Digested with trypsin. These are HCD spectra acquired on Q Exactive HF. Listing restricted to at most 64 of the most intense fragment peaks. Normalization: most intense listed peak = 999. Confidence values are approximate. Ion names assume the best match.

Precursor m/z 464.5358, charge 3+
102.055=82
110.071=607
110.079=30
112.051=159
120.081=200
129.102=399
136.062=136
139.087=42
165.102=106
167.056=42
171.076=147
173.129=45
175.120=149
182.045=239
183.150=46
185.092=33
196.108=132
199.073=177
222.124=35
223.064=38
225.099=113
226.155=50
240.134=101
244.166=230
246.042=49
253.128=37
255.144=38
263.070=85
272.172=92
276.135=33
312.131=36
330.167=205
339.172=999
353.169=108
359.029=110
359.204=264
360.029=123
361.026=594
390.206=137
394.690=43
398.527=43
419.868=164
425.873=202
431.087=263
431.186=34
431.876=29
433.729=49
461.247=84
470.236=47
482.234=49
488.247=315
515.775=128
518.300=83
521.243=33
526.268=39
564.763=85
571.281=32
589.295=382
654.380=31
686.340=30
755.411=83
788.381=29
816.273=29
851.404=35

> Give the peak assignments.
y1 175.120, y2 272.172, y3 359.204, y4 488.247, y5 589.295, b2 225.099, b3 312.131, b5 482.234, y2-NH3 255.144, y4-H2O 470.236, y5-H2O 571.281, b6-H2O 521.243, b8-H3PO4++ 353.169, precursor-H3PO4+++ 431.876, imm E 102.055, imm H 110.071

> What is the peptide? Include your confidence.
HSSLGGS(ph)PTESPR
Match confidence: 99%
Also possible: none

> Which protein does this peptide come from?
Serine/threonine kinase SAD-1 (sad-1, Q19469), residues 432 to 444.